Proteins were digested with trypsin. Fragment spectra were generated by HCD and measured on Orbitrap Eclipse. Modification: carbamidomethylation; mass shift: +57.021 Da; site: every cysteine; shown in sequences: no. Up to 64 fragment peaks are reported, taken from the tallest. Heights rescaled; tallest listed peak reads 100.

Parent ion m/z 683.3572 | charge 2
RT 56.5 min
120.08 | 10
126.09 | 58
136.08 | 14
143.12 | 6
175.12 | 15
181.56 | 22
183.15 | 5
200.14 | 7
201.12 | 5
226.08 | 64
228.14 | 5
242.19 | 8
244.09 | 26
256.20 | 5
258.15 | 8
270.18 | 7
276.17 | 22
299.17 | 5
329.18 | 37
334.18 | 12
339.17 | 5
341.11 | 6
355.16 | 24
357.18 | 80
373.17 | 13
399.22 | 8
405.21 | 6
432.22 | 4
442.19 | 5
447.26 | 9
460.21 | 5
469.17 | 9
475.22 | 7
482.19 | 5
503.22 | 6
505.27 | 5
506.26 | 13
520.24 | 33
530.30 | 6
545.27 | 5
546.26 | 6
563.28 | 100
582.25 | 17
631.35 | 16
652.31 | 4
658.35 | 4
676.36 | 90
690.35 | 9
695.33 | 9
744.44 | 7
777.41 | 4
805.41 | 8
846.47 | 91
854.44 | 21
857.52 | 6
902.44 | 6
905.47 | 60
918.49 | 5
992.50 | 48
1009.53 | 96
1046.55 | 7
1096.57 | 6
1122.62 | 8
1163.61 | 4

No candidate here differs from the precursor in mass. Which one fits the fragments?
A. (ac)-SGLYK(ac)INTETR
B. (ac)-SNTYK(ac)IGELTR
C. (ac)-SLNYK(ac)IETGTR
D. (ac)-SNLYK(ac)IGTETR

The answer is (ac)-SNLYK(ac)IGTETR, option D. A count of matched b and y ions gives 4 for A, 4 for B, 10 for C and 14 for D.

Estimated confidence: secure
Annotated peaks:
126.09  immonium K(ac)-NH3
136.08  immonium Y
143.12  immonium K(ac)
175.12  y1+
200.14  internal-NL-CO
226.08  b2-H2O+
228.14  internal-NL
244.09  b2+
276.17  y2+
329.18  a3+
334.18  internal-YK(ac)
339.17  b3-H2O+
357.18  b3+
405.21  y3+
447.26  internal-LYK(ac)
503.22  b4-NH3+
505.27  y8++
506.26  y4+
520.24  b4+
545.27  y5-H2O+
563.28  y5+
658.35  y6-H2O+
676.36  y6+
690.35  b5+
846.47  y7+
992.50  y8-NH3+
1009.53  y8+
1122.62  y9+